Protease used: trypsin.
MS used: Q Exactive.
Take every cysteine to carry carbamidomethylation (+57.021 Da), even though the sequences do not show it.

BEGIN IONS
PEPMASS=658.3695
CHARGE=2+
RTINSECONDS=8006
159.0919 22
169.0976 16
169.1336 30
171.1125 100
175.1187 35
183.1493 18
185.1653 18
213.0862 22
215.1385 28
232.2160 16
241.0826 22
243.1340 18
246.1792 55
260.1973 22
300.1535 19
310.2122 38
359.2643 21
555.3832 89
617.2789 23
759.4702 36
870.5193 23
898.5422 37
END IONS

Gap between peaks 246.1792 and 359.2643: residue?
Observed difference: 113.0851. Matching residue: leucine or isoleucine (L/I). Residue mass: 113.0841.

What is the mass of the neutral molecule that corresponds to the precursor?
The value is 1314.724 Da, the product of (m/z − 1.00728) and 2.

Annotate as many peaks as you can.
171.1125 (b2) | 215.1385 (internal LE-CO) | 243.1340 (internal LE) | 246.1792 (y2) | 300.1535 (b3) | 310.2122 (internal PVL) | 359.2643 (y3) | 555.3832 (y5) | 759.4702 (y7)

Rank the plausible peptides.
- GLEEQGFPVLVK (confidence 0.90)

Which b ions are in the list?
b2 and b3.

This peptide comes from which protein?
YcaO domain-containing protein (PA1926, Q9I2H8), residues 242 to 253.

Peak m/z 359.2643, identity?
m/z 359.2643 corresponds to y3, i.e. the last 3 residues (LVK), charge 1+.